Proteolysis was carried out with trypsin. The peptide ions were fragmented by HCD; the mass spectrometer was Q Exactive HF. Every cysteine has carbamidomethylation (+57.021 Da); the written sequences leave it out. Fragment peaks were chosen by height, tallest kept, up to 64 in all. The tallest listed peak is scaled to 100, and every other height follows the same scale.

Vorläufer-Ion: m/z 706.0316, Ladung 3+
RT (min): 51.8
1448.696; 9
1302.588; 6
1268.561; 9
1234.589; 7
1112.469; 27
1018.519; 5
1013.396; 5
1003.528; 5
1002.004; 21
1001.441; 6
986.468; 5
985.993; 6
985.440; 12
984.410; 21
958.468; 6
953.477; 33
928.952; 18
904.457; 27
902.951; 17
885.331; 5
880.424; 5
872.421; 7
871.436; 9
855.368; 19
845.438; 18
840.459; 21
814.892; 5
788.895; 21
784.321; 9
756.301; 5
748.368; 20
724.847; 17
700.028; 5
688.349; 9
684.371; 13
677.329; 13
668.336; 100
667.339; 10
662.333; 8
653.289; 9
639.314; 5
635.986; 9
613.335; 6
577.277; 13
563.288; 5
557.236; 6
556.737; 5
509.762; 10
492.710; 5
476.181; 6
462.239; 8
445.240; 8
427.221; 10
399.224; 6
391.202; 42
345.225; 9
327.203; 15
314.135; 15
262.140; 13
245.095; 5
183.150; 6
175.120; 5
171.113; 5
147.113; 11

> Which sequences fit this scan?
IPTDLKDVTDEQRETIDK (prob. 99%)

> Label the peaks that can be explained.
147.113 is y1 | 183.150 is a2 | 262.140 is y2 | 314.135 is internal PTD | 399.224 is a4 | 427.221 is b4 | 445.240 is y7^2 | 509.762 is y8^2 | 635.986 is y16^3 | 667.339 is y11^2 | 668.336 is y17^3 | 700.028 is p-H2O^3 | 724.847 is y12^2 | 788.895 is y13^2 | 845.438 is y14^2 | 871.436 is b15^2 | 902.951 is y15^2 | 953.477 is y16^2 | 1002.004 is y17^2 | 1018.519 is y8 | 1234.589 is y10 | 1448.696 is y12